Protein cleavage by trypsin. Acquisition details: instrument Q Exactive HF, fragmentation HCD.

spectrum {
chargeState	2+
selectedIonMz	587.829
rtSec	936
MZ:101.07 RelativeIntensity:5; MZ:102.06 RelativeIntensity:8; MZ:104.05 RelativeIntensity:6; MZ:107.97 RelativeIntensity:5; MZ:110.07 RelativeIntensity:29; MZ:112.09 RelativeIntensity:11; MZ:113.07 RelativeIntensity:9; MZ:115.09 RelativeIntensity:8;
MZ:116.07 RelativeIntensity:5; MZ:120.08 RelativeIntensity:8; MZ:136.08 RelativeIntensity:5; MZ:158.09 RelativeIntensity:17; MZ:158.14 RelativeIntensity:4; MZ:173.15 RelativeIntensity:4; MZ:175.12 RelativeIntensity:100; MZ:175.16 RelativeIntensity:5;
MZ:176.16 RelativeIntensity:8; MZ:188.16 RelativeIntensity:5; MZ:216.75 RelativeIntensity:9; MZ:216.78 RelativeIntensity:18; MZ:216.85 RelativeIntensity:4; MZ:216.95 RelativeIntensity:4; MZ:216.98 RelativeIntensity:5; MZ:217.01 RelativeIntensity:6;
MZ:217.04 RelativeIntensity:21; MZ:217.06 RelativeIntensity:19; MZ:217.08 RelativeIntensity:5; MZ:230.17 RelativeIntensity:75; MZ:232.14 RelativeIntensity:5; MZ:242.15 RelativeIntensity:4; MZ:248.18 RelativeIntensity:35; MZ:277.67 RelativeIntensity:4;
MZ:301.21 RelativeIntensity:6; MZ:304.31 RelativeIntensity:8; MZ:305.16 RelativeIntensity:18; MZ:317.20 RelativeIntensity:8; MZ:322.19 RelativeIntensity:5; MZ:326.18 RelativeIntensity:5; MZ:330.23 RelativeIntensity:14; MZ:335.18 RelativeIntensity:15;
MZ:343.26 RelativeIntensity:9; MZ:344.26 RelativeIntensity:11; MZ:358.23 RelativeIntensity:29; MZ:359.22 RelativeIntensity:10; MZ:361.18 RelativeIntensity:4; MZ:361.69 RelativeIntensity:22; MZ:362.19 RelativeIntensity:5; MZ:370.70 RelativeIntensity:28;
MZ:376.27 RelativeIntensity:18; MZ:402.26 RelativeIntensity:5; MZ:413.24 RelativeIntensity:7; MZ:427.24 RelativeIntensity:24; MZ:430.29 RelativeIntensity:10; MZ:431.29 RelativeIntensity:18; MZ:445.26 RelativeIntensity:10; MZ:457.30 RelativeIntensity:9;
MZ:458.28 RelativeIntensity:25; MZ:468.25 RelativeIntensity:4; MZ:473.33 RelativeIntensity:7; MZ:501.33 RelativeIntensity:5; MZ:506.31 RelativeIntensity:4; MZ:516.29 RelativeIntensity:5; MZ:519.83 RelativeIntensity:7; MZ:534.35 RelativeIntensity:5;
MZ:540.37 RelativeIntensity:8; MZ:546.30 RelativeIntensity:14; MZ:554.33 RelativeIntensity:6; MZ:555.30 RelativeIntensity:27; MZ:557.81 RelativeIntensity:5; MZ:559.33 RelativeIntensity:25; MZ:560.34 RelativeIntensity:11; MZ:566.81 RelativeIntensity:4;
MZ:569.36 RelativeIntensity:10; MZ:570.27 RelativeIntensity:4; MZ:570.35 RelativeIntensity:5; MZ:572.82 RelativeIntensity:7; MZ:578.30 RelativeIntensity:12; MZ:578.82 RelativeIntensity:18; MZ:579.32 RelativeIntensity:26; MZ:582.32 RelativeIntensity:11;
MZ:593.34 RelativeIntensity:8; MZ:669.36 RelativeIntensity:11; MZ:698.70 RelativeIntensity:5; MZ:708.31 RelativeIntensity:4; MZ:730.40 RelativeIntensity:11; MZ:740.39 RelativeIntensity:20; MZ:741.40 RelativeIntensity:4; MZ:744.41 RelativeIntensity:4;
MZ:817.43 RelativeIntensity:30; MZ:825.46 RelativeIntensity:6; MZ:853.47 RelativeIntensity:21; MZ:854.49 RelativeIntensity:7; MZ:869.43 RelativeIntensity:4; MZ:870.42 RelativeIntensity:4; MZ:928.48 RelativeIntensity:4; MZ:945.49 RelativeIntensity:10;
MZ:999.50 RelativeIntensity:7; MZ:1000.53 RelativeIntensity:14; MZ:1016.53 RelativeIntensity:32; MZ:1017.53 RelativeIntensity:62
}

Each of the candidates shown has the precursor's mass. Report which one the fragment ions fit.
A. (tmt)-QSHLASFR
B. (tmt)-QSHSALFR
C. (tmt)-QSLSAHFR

Answer: B
Matched b and y ions per candidate: 11 for A, 16 for B and 9 for C.

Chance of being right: 0.99
What each peak is: 175.12 y1, 322.19 y2, 506.31 y4, 593.34 y5, 730.40 y6, 817.43 y7, 358.23 b1, 445.26 b2, 582.32 b3, 669.36 b4, 335.18 b4^2, 740.39 b5, 370.70 b5^2, 853.47 b6, 427.24 b6^2, 1000.53 b7, 158.09 y1-NH3, 305.16 y2-NH3, 326.18 b4-H2O^2, 361.69 b5-H2O^2, 362.19 b5-NH3^2, 330.23 a1, 554.33 a3, 578.82 precursor-H2O^2, 579.32 precursor-NH3^2, 101.07 imm(Q), 110.07 imm(H), 112.09 imm(R-NH3), 120.08 imm(F), 230.17 whole tag